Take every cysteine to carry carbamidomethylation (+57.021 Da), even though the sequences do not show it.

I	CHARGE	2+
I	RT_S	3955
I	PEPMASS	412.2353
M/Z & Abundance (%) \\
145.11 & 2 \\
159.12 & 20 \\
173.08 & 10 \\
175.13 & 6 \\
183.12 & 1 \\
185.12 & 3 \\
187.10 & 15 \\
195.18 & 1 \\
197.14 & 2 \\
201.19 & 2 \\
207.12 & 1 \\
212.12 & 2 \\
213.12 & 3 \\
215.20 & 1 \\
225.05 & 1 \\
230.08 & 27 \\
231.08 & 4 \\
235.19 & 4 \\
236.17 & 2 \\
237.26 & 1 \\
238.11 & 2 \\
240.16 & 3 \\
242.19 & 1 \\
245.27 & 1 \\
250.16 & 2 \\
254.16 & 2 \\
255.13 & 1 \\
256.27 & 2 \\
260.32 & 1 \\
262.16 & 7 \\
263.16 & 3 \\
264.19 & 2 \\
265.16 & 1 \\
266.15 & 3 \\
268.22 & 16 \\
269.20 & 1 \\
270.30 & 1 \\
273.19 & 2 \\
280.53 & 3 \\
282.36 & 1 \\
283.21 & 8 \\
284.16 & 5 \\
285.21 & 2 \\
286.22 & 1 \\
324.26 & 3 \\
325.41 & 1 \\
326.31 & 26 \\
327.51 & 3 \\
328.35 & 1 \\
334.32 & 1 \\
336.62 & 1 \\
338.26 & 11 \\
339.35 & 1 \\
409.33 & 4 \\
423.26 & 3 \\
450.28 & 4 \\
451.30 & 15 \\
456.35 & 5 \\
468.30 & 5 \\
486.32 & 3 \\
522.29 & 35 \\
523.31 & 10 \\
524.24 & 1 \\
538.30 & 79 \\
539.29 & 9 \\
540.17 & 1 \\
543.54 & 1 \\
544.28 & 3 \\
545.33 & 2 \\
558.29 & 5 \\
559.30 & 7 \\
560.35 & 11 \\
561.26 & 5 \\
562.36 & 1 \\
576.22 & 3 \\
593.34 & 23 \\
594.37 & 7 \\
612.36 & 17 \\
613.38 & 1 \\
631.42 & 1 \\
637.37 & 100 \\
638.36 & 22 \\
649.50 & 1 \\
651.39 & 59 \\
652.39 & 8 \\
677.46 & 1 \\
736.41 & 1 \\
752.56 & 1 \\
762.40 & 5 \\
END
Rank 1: ATISLYR, very high
Mods: none
Calculated mass: 822.4600 Da
Mass error: -4.7 ppm
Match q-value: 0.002
Neutral mass: 822.456 Da
Residues whose order the peaks leave open: A1-T2
Marked peaks: y4 538.30; y5 651.39; y5++ 326.31; b3-H2O 268.22; y3 451.30; y2 338.26; b2 173.08; y4 isotope 539.29; y5 isotope 652.39; y1 175.13; b5-H2O 468.30; b5 486.32; a2 145.11

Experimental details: Conditions of this sample: organism: Bdellovibrio bacteriovorus; material: cells; extract: sucrose gradient top fraction (soluble cytosolic proteins); method: LTQ Orbitrap Velos, CID, 120 min stepped gradient. The protein sample was treated with trypsin for digestion. Which fragmentation method? CID. MS2 resolution: low (0.5 m/z tolerance).